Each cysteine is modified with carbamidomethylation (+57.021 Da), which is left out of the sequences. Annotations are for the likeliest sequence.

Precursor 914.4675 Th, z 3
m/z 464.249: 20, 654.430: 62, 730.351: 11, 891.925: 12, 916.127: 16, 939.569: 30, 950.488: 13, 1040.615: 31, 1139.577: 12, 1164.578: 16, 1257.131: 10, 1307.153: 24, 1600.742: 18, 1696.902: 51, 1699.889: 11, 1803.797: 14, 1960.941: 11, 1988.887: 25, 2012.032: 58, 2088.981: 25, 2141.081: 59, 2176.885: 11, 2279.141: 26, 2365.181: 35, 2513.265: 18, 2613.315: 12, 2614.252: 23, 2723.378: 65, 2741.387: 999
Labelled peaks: [(654.430, "y6"), (939.569, "y9 +GEV"), (1040.615, "y10 +T"), (1696.902, "y16"), (2012.032, "y19 +LSD"), (2141.081, "y20 +E"), (1139.577, "y21++ +H"), (2365.181, "y22 +S"), (2613.315, "y24 +TF"), (1307.153, "y24++"), (464.249, "b4"), (730.351, "b6 +HE"), (1600.742, "b14"), (1988.887, "b18"), (2741.387, "p")]
Rank 1: KTFSHELSDFGLESTTGEVPVVAIR + a sodium ion in place of a proton (+21.982 Da) (site open)
Chance of being right: 0.40

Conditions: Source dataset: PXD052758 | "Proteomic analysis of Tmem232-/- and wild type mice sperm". Origin (species): Mus musculus. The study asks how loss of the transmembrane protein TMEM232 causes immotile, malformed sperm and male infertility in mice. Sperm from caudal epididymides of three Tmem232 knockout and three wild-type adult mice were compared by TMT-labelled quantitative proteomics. Experimental condition: material: sperm from caudal epididymis; time: 8 weeks old; multiplexed genotypes: Tmem232 knockout and wild type. For digestion, trypsin was used. Measurements were performed with timsTOF Pro as the instrument. Charge deconvolution was applied to those fragments whose charge was readable.